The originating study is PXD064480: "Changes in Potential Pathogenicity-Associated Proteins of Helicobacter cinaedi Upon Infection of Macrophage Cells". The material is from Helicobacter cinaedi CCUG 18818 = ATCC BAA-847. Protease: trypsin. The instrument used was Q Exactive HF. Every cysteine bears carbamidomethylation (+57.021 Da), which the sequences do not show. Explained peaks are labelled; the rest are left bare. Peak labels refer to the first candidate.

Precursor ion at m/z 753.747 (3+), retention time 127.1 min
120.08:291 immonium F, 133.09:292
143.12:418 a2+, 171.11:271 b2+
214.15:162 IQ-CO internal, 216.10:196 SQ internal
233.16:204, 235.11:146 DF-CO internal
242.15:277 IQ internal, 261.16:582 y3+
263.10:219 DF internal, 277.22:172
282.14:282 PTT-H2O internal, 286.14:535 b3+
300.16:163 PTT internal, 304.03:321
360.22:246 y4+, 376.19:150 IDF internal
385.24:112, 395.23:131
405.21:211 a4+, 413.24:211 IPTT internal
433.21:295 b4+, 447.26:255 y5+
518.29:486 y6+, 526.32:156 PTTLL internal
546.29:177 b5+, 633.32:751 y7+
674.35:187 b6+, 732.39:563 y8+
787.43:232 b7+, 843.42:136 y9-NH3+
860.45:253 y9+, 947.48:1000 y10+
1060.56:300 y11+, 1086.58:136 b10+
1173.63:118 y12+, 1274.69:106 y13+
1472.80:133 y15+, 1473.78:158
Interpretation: GIDFIQIPTTLLSQVDASVGGK (confidence 99%)
Mods: none
Formula: C101H167N25O33
Backbone bonds with an ion: 17 of 21
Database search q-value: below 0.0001
Neutral mass: 2258.219 Da
Order not shown by the fragments: G1-I2, P8-T9, G20-K22